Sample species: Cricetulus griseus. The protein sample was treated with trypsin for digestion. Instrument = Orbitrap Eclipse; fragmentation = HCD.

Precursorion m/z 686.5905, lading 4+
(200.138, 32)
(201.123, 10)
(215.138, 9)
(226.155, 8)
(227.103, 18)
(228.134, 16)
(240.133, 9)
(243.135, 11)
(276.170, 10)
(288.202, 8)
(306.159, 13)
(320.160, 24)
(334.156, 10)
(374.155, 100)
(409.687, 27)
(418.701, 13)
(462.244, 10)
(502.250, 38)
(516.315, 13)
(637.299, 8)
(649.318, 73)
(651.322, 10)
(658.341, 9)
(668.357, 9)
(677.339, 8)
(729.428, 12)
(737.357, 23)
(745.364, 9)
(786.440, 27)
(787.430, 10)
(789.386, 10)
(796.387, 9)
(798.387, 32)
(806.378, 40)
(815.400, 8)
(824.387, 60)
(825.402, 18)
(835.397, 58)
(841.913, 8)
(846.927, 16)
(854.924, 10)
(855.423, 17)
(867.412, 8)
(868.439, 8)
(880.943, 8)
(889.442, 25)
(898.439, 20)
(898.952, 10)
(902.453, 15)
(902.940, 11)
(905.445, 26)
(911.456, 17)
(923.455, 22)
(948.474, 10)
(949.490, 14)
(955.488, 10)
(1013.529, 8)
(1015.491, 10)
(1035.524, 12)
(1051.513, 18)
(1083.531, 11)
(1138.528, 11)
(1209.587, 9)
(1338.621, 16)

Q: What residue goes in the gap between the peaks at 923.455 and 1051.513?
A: The spacing comes out at 128.058. That corresponds to glutamine (Q), residue mass 128.059.

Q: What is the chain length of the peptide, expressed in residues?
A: Peptide length = 24 residues.

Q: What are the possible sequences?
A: NIIHGSDSVQSAEKEISLWFKPEE
Conf.: 0.99

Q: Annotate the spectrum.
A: 374.155 = y(3); 502.250 = y(4); 649.318 = y(5); 835.397 = y(6); 948.474 = y(7); 1035.524 = y(8); 846.927 = y(14)^2; 228.134 = b(2); 737.357 = b(7); 824.387 = b(8); 923.455 = b(9); 1051.513 = b(10); 1209.587 = b(12); 1338.621 = b(13); 798.387 = b(15)^2; 854.924 = b(16)^2; 898.439 = b(17)^2; 409.687 = y(6)-NH3^2; 806.378 = b(8)-H2O; 905.445 = b(9)-H2O; 789.386 = b(15)-H2O^2; 889.442 = b(17)-H2O^2; 200.138 = a(2); 201.123 = internal IS; 215.138 = internal EI-CO; 226.155 = internal KP; 227.103 = internal PE; 243.135 = internal EI; 276.170 = internal FK; 306.159 = internal WF-CO; 334.156 = internal WF; 855.423 = b(16)^2+i